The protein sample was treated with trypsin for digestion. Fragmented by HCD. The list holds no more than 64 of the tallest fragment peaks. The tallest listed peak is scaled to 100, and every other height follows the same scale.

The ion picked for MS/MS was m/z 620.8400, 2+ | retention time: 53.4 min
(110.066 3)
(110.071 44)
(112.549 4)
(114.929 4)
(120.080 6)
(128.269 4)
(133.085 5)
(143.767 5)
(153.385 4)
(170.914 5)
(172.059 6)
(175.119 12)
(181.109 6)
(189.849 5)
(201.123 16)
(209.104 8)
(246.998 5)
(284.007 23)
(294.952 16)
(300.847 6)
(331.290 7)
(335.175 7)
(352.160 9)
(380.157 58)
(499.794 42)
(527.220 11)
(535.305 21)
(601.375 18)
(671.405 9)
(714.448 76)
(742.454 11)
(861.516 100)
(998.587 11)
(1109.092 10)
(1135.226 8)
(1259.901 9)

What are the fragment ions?
175.119	y1
601.375	y5
714.448	y6
861.516	y7
998.587	y8
499.794	y8(2+)
535.305	y9(2+)
172.059	b1
380.157	b3
527.220	b4
352.160	a3
181.109	int. AH-CO
209.104	int. AH
110.071	imm H
120.080	imm F

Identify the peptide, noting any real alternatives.
[Acetyl]-EAHFLLEALR, 0.98

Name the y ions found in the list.
y1, y5, y6, y7, y8 and y9.

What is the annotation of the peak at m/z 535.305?
m/z 535.305 is y9(2+): the last 9 residues (AHFLLEALR), charge 2+.

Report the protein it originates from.
Cytochrome P450 2E1 (CYP2E1, P05181), residues 150 to 159.